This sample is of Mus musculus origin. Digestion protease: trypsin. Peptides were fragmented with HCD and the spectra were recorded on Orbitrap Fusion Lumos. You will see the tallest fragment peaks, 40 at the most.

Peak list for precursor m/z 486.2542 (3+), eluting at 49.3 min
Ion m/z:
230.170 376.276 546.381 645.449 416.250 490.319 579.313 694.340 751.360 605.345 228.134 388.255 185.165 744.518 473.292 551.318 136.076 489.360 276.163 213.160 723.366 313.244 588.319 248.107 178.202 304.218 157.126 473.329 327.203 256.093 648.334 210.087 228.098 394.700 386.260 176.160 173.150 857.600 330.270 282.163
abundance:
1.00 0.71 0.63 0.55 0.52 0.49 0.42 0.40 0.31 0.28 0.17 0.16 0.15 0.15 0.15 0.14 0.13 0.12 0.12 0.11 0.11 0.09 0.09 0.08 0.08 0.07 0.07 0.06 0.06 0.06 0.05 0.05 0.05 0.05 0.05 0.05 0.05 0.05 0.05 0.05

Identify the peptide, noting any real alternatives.
[TMT6plex]-WYN[Deamidated]GTDNK[TMT6plex]
Conf.: confident

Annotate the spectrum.
230.170 = cleaved tag | 376.276 = y1 | 416.250 = b1 | 490.319 = y2 | 579.313 = b2 | 694.340 = b3 | 751.360 = b4 | 605.345 = y3 | 388.255 = a1 | 473.292 = y2-NH3 | 551.318 = a2 | 136.076 = immonium Y | 723.366 = a4 | 588.319 = y3-NH3

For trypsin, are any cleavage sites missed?
No, none.